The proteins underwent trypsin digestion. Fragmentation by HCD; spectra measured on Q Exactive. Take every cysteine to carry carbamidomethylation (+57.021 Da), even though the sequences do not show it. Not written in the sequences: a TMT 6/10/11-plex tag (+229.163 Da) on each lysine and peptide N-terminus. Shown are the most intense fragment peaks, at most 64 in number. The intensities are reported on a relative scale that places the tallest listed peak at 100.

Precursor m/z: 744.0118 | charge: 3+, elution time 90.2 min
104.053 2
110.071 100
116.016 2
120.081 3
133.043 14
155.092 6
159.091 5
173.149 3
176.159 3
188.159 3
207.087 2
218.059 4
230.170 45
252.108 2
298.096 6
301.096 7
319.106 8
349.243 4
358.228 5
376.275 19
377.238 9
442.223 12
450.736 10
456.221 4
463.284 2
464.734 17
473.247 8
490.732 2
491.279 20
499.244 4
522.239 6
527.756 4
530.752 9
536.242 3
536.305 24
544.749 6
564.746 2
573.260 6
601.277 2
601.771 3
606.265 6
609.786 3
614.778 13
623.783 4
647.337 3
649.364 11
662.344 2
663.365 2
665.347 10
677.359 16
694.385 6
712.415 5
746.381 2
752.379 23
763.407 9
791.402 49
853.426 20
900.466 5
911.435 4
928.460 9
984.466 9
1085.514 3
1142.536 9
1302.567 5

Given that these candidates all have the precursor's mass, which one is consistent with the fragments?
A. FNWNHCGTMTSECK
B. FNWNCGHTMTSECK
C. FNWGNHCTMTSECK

A
Matched b and y fragment ions: 18 for A, 13 for B and 12 for C.

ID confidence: 99%
Peak labels:
104.053,immonium M
110.071,immonium H
120.081,immonium F
133.043,immonium C(cam)
159.091,immonium W
218.059,int(CG)
230.170,intact tag
252.108,int(NH)
298.096,int(HC)
301.096,int(CGT-H2O)
319.106,int(CGT)
349.243,a_1
376.275,y_1
377.238,b_1
456.221,b_5-NH3^2
463.284,a_2
464.734,b_5^2
491.279,b_2
536.305,y_2
544.749,b_6^2
564.746,b_7-NH3^2
573.260,b_7^2
614.778,b_8-H2O^2
623.783,b_8^2
647.337,y_3-H2O
649.364,a_3
665.347,y_3
677.359,b_3
752.379,y_4
763.407,a_4
791.402,b_4
853.426,y_5
900.466,a_5
911.435,b_5-NH3
928.460,b_5
984.466,y_6
1085.514,y_7
1142.536,y_8
1302.567,y_9